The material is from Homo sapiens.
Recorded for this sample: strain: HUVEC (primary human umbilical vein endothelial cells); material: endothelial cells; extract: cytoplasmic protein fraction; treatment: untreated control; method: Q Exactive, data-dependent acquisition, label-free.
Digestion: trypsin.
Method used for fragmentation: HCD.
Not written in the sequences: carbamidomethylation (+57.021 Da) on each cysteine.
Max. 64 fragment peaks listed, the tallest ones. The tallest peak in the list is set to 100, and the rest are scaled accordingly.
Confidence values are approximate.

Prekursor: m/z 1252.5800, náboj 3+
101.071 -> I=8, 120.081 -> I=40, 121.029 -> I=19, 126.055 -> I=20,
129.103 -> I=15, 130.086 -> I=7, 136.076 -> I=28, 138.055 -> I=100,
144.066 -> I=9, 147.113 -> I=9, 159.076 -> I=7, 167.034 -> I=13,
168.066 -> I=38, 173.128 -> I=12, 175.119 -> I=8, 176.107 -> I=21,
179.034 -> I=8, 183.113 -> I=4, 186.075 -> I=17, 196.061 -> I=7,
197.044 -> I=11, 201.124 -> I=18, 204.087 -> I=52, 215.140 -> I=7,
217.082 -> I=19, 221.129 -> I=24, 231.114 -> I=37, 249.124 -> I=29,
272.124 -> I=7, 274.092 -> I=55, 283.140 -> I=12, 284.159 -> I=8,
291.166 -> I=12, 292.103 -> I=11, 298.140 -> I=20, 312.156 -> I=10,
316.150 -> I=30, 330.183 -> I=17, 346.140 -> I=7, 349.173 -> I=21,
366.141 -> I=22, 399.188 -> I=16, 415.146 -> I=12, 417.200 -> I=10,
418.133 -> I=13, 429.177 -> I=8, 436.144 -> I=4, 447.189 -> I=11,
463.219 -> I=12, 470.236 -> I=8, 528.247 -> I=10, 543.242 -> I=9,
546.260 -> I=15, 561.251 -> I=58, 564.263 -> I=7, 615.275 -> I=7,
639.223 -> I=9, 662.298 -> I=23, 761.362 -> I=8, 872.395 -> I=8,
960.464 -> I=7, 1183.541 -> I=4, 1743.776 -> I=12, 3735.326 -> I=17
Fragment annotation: immonium Q = 101.071, immonium F = 120.081, y1-H2O = 129.103, y1-NH3 = 130.086, y1 = 147.113, a2 = 221.129, b2-H2O = 231.114, b2 = 249.124, y5-H2O 2+ = 272.124, int TVD-H2O = 298.140, int TVD = 316.150, b3-H2O = 330.183, int DVM = 346.140, y3 = 349.173, int PDSD = 415.146, int TVDT = 417.200, b4 = 463.219, y5-H2O = 543.242, b5-H2O = 546.260, y5 = 561.251, b5 = 564.263, y6 = 662.298, y7 = 761.362, y16 2+ = 872.395, y9 = 960.464, y16 = 1743.776
Candidate sequences:
1. FTVDTISAGQGDVMVFVEDPEGNKEEAQVTPDSDK with an M+1 precursor	highly likely, 85%
PTMs: none
Source protein: Filamin-B (FLNB, O75369)
Residues: 277-311
Taxon: Homo sapiens
Measured neutral mass: 3754.718 Da (M+1 peak)
Residues the ladder does not order: F1-T2, V3-D4, I6-D19, P20-E26, A27-Q28, P31-D32, S33-D34